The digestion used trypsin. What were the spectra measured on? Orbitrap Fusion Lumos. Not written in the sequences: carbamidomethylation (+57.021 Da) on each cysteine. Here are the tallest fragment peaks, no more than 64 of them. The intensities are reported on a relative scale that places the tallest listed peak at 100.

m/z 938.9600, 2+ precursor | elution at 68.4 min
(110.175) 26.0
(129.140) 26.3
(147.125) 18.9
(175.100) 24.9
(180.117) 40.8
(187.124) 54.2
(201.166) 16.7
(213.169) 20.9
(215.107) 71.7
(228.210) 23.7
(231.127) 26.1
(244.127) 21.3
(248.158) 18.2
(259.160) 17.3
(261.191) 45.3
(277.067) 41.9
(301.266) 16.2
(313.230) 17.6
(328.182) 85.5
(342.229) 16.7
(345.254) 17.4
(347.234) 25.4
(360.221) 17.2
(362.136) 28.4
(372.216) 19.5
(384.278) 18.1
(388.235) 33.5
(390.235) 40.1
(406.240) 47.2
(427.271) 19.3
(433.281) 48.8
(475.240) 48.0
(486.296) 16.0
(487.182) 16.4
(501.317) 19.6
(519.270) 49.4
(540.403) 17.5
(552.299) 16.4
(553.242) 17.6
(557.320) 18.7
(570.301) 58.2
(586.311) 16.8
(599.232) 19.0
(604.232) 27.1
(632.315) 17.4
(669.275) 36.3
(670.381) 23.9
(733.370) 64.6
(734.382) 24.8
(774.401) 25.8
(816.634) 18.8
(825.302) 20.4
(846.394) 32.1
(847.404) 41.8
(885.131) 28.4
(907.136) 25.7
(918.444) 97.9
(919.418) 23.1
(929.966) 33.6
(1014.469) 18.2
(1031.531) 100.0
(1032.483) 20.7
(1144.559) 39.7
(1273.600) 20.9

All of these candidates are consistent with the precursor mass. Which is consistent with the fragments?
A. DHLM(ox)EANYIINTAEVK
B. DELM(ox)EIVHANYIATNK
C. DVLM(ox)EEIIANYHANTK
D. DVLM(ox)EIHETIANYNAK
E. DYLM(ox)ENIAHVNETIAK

Pick C, DVLM(ox)EEIIANYHANTK. Matches among the b and y ions: 0 for A, 2 for B, 11 for C, 3 for D and 0 for E.

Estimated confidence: 99%
Fragment ions:
- b2, 215.107
- y2-NH3, 231.127
- y2, 248.158
- b3, 328.182
- b4, 475.240
- y5-H2O, 552.299
- y5, 570.301
- y6, 733.370
- y6 13C, 734.382
- b7, 846.394
- y7, 847.404
- y8, 918.444
- parent-H2O²⁺, 929.966
- y9, 1031.531
- b10, 1144.559